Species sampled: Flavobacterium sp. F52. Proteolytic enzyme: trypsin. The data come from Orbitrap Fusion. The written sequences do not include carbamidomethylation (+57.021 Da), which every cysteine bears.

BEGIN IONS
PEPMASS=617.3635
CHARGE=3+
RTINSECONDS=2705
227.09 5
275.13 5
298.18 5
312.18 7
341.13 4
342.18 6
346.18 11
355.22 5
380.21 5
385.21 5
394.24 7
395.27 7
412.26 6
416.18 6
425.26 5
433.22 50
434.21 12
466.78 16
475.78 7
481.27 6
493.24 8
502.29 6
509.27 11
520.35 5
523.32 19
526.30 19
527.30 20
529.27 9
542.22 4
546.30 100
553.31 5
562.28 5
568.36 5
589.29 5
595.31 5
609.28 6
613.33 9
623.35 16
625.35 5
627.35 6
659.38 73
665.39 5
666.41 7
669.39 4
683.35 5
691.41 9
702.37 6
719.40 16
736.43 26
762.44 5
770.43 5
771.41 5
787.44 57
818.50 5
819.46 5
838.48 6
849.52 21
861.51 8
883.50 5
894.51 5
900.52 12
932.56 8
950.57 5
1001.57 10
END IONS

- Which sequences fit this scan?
  IAINNPLITLQLLSGNR
Probability correct: 0.99
Runners-up: none

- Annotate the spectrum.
  342.18 [int. INN] | 346.18 [y3] | 385.21 [y7-H2O^2] | 394.24 [b4-H2O] | 412.26 [b4] | 416.18 [y4-NH3] | 433.22 [y4] | 509.27 [b5-NH3] | 526.30 [b5] | 529.27 [y5-NH3] | 546.30 [y5] | 623.35 [b6] | 659.38 [y6] | 666.41 [int. PLITLQ] | 719.40 [b7-NH3] | 736.43 [b7] | 787.44 [y7] | 849.52 [b8] | 883.50 [y8-NH3] | 900.52 [y8] | 932.56 [b9-H2O] | 950.57 [b9] | 1001.57 [y9]

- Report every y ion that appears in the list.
  y3, y4, y5, y6, y7, y8 and y9.